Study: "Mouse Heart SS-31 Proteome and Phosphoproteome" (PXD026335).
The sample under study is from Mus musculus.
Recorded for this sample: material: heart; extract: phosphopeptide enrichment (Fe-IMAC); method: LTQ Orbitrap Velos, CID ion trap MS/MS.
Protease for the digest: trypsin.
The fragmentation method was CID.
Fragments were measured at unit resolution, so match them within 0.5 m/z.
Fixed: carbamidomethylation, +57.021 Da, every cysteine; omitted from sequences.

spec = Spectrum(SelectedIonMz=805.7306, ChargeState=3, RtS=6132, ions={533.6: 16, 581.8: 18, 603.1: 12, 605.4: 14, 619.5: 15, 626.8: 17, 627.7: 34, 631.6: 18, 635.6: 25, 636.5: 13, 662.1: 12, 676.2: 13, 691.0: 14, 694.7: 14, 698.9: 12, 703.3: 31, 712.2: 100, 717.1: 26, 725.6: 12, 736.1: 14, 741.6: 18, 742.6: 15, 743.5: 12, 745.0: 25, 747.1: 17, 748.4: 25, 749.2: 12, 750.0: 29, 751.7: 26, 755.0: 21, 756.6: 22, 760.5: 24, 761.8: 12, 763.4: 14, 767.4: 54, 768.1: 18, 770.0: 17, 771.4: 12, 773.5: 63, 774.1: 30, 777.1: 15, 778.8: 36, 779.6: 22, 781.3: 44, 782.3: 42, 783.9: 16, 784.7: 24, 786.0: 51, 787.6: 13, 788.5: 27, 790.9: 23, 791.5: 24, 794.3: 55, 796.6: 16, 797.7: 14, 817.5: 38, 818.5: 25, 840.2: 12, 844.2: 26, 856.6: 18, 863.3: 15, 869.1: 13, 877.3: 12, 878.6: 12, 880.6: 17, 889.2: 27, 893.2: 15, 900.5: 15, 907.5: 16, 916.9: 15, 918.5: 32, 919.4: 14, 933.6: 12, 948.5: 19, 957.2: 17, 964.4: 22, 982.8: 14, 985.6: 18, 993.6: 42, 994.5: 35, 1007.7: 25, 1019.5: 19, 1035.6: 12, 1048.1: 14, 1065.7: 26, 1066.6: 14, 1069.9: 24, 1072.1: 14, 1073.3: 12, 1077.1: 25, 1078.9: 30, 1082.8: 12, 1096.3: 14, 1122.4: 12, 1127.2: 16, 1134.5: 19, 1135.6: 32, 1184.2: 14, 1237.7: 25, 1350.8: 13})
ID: RLSLS(ph)QDLPFLM(ox)TGEQQDLK, 55%; or RLS(ph)LSQDLPFLM(ox)TGEQQDLK, 45%
Protein match: Isoform 3 of Titin (Ttn, A2ASS6-3)
Residues: 4718-4737
Peak assignments (best match): {"b10++ or b5-H2O": 619.5, "b11++": 676.2, "y12++": 712.2, "b6-NH3": 748.4, "b6-NH3 iso1": 749.2, "y6": 760.5, "precursor-H3PO4+++": 773.5, "y7": 817.5, "y7 iso1": 818.5, "b15-H3PO4++": 844.2, "b15++": 893.2, "y8-H2O": 900.5, "y8": 918.5, "y8 iso1": 919.4, "b16++": 957.2, "b8": 993.6, "b18++": 1078.9, "b10": 1237.7, "b11": 1350.8}